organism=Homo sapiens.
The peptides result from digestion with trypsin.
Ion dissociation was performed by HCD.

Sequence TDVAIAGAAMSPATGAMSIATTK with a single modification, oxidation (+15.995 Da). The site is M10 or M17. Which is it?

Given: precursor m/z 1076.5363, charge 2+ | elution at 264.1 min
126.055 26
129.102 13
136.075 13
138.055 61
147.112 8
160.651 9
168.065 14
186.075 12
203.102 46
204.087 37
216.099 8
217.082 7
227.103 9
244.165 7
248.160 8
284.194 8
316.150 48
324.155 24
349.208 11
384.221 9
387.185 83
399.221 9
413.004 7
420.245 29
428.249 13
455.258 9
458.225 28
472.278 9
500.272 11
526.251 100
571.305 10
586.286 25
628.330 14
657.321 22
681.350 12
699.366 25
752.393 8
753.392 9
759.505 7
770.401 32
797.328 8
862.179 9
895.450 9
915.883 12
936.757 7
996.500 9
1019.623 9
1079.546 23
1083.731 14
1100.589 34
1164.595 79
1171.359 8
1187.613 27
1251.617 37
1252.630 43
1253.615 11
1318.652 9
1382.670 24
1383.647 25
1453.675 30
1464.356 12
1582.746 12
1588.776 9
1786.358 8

Modification site M17, peptide TDVAIAGAAMSPATGAM[Oxidation]SIATTK. Fits M17, not M10: y9+ at 895.450, y12+ at 1164.595 and y13+ at 1251.617.

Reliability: confident, 99%
Marked peaks:
| m/z | ion |
|---|---|
| 387.19 | b4+ |
| 1164.60 | y12+ |
| 316.15 | b3+ |
| 1252.63 | y13+ isotope |
| 1251.62 | y13+ |
| 1100.59 | y12-CH4SO+ |
| 770.40 | b9+ |
| 1453.68 | y15+ |
| 420.25 | y4+ |
| 699.37 | b8+ |
| 1382.67 | y14+ |
| 628.33 | b7+ |
| 129.10 | y1-H2O+ |
| 681.35 | b8-H2O+ |
| 349.21 | y3+ |
| 500.27 | b5+ |
| 571.31 | b6+ |
| 472.28 | a5+ |
| 895.45 | y9+ |
| 996.50 | y10+ |
| 399.22 | DVAI internal |
| 284.19 | VAI internal |
| 752.39 | b9-H2O+ |
| 147.11 | y1+ |
| 248.16 | y2+ |
| 217.08 | b2+ |